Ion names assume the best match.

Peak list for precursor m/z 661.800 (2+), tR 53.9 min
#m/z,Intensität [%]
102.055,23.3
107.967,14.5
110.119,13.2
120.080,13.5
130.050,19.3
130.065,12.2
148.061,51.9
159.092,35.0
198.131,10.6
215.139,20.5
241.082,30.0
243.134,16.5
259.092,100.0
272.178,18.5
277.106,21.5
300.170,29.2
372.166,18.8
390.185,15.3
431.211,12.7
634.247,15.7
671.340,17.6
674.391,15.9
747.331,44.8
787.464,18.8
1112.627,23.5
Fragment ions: 102.055 immonium E; 130.050 y1-H2O; 148.061 y1; 159.092 immonium W; 215.139 internal LE-CO; 243.134 internal LE; 259.092 y2-H2O; 272.178 a2; 277.106 y2; 300.170 b2; 372.166 internal NAW; 390.185 y3; 431.211 b3; 747.331 b6
Match: IWMMNAWLEE
Reliability: secure, 99%
PTMs: none
Formula: C61H87N13O16S2
Monoisotopic mass: 1321.5835 Da
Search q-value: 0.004
Organism: Cellulophaga lytica
Precursor neutral mass: 1321.585 Da
Specificity: one end was not made by the enzyme

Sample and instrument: The study covers Cellulophaga lytica and Pseudosulfitobacter pseudonitzschiae. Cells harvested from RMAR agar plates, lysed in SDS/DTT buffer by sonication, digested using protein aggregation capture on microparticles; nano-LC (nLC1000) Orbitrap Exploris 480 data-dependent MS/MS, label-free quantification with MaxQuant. Recorded for this sample: material: cells from agar colonies; medium: RMAR agar (1.2% agar). Digestion of the proteins employed trypsin. Mass spectrometer: Orbitrap Exploris 480. Fragmentation method: HCD.